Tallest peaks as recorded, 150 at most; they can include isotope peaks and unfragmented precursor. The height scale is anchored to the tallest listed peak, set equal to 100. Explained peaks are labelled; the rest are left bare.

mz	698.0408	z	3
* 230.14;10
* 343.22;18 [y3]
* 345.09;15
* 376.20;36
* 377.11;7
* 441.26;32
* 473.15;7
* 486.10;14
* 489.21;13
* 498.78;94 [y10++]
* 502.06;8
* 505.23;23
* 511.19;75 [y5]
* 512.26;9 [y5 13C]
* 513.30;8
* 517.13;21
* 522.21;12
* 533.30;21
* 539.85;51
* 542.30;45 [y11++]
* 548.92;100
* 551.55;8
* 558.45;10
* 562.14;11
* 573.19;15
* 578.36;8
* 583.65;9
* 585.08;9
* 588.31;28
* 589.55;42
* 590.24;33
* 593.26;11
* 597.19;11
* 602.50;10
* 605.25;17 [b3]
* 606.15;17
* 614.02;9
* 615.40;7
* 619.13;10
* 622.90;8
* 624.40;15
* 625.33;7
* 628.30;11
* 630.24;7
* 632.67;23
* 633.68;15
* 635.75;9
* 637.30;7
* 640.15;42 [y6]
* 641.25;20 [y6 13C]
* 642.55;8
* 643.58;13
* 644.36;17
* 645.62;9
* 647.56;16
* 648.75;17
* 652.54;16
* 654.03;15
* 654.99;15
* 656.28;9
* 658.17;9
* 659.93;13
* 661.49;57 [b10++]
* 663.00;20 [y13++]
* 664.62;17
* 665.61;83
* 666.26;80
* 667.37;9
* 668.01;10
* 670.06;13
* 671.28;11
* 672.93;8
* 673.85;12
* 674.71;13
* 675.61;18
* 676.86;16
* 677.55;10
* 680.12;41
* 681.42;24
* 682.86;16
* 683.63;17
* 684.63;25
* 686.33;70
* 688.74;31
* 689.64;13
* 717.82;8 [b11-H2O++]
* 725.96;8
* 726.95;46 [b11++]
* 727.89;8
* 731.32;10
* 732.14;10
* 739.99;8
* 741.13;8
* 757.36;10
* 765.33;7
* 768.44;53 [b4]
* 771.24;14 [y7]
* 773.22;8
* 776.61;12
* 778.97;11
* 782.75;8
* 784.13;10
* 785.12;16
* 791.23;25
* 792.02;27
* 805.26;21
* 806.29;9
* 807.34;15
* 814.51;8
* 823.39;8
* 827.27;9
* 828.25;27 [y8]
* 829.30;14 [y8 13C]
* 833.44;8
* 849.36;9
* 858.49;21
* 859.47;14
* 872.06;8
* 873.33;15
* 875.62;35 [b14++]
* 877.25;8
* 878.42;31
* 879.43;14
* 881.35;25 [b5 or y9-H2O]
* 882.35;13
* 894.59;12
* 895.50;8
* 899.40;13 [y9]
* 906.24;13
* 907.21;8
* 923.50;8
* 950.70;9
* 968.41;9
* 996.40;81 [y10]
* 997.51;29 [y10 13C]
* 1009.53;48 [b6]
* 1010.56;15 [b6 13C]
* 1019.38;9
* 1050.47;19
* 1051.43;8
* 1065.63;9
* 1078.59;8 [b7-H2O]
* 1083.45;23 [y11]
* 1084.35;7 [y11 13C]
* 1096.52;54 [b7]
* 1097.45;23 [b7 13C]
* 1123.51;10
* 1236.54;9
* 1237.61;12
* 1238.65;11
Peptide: [+229.1629]-VYIYLQSPAGMEPAPAR
Chance of being right: 0.99
Precursor mass error: -1.0 ppm
Explained intensity: 32%
Backbone bonds with an ion: 10 of 16
Precursor neutral mass: 2091.101 Da

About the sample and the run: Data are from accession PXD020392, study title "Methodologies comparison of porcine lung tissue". The specimen is from Sus scrofa domesticus. Experimental condition: material: lung tissue; tmt mix: control and hydrogen sulfide inhalation lung samples; fraction: fraction 4. Enzyme used for proteolysis: trypsin. Spectra were recorded on Orbitrap Fusion Lumos using CID fragmentation. Fragment m/z values are accurate only to about 0.5.